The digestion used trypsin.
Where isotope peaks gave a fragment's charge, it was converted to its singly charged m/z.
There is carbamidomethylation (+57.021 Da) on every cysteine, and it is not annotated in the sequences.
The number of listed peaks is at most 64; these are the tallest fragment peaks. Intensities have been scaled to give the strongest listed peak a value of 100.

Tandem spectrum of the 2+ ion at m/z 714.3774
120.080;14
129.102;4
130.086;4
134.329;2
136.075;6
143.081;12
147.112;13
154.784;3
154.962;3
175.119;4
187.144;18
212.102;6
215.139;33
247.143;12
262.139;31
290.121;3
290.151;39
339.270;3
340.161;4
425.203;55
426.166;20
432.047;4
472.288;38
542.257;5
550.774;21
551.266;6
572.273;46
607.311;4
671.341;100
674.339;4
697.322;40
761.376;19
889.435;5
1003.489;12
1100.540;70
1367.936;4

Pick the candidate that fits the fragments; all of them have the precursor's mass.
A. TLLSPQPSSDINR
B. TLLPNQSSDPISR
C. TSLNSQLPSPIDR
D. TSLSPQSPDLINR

Select B (TLLPNQSSDPISR). The counts of b and y ions that match are 5 for A, 10 for B, 2 for C and 1 for D.

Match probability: 99%
Assigned peaks: 175.119: y1, 187.144: a2, 215.139: b2, 340.161: int PNQ, 472.288: y4, 542.257: y10-NH3 2+, 550.774: y10 2+, 607.311: y11 2+, 674.339: y6, 761.376: y7, 889.435: y8, 1003.489: y9, 1100.540: y10